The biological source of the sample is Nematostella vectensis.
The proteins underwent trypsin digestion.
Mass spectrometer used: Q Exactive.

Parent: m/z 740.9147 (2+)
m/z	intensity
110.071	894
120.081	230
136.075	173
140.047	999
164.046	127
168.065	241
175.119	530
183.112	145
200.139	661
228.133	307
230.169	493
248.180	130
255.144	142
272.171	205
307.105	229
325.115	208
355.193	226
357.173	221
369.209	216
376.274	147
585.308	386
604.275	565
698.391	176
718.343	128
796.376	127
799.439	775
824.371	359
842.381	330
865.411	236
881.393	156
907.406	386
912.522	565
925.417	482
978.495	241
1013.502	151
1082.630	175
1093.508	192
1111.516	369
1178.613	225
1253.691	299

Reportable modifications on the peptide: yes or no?
Negative.

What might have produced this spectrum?
1. NLGNGLITLGQQPR, very strong

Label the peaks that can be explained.
  799.44 y7
  200.14 a2
  912.52 y8
  175.12 y1
  585.31 y5
  228.13 b2
  1253.69 y12
  272.17 y2
  698.39 y6
  1082.63 y10
  255.14 y2-NH3

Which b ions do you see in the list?
b2.